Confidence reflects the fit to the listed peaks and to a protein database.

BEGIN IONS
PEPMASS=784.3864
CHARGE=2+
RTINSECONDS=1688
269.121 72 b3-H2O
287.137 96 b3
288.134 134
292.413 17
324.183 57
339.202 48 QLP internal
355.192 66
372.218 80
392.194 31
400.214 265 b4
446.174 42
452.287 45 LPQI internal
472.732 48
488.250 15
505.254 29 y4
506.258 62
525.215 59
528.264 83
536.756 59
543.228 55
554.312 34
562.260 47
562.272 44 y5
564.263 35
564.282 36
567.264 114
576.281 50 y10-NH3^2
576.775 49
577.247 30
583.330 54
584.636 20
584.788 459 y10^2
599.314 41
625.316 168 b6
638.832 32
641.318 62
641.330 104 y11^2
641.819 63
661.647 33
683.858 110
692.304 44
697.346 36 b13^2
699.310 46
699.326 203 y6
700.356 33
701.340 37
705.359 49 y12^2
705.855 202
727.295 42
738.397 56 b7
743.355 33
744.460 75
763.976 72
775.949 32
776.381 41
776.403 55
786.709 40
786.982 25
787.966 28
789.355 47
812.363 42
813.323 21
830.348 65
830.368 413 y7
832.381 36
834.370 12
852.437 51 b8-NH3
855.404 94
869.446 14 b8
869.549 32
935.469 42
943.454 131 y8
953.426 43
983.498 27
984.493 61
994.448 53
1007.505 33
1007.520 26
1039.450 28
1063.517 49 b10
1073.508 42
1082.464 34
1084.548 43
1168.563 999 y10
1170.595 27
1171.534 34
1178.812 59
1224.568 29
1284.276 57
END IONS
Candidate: SAQLPQIMHGC(cam)GIR [almost certain, 99%]
Formula: C65H110N22O19S2 | Theoretical neutral mass: 1566.7759 Da | Intensity explained: 50% | Backbone bonds with an ion: 9 of 13 | Measured neutral mass: 1566.758 Da | Cleavage: one end was not made by the enzyme | Order taken from the database: S1-A2, P5-Q6, C11-I13

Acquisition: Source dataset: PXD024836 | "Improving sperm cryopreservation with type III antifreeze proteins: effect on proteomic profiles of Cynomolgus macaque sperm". The sample: organism: Macaca fascicularis; material: sperm. Proteins were digested with trypsin. Measurements were performed with timsTOF Pro as the instrument.